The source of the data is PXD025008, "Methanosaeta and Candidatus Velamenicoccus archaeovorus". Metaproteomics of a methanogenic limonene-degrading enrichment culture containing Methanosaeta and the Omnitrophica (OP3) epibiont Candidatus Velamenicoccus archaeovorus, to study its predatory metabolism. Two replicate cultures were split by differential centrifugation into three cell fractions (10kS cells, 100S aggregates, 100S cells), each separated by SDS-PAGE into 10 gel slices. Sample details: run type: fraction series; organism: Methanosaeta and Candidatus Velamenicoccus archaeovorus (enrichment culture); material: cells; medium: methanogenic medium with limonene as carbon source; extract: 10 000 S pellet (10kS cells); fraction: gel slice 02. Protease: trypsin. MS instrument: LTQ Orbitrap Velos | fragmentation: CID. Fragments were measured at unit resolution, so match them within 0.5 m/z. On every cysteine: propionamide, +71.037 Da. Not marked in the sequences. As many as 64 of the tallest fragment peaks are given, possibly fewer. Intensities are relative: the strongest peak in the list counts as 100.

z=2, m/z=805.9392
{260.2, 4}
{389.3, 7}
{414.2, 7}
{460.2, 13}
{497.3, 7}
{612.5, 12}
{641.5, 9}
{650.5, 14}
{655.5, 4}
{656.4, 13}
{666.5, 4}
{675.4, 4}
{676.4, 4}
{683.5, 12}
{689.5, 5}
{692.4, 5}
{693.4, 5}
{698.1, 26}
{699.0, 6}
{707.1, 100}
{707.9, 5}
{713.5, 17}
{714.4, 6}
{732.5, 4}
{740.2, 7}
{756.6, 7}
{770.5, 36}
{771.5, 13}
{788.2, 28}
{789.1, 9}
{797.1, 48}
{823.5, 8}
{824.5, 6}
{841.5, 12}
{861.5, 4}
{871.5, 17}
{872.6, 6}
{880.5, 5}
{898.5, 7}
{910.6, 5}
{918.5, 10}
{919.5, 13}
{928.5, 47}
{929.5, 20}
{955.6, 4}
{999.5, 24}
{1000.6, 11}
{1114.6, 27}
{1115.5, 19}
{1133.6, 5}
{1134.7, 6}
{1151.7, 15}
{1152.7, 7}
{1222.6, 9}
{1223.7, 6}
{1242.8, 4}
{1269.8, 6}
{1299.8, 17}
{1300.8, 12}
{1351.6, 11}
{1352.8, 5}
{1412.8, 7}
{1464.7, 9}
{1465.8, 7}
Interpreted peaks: 260.2: y_2 +LK, 389.3: y_3 +E, 460.2: y_4 +A, 656.4: y_6 +PV, 713.5: y_7 +G, 770.5: y_8 +G, 871.5: y_9 +T, 928.5: y_10 +G, 999.5: y_11 +A, 1114.6: y_12 +D, 1242.8: y_13 +Q, 1299.8: y_14 +G, 650.5: y_14++, 1412.8: y_15 +L, 707.1: y_15++, 756.6: y_16++ +V, 497.3: b_5, 612.5: b_6 +D, 683.5: b_7 +A, 841.5: b_9 +GT, 898.5: b_10 +G, 955.6: b_11 +G, 1151.7: b_13 +PV, 1222.6: b_14 +A, 1351.6: b_15 +E, 1464.7: b_16 +L, 910.6: y_10-H2O, 641.5: y_14-H2O++, 698.1: y_15-H2O++, 666.5: b_7-NH3, 823.5: b_9-H2O, 880.5: b_10-H2O, 1133.6: b_13-H2O, 1134.7: b_13-NH3, 655.5: a_7, 797.1: prec-H2O++, 714.4: y_7 isotope, 771.5: y_8 isotope, 872.6: y_9 isotope, 929.5: y_10 isotope, 1000.6: y_11 isotope, 1115.5: y_12 isotope, 1152.7: b_13 isotope, 1223.7: b_14 isotope, 1300.8: y_14 isotope, 1352.8: b_15 isotope, 1465.8: b_16 isotope
Best match: VVLGQDAGTGGPVAELK
Estimated confidence: very high
Modified residues: none
Elemental formula: C70H119N19O24
Calculated monoisotopic mass: 1609.8675 Da
Precursor mass error: -2.3 ppm
Backbone bonds with an ion: 15 of 16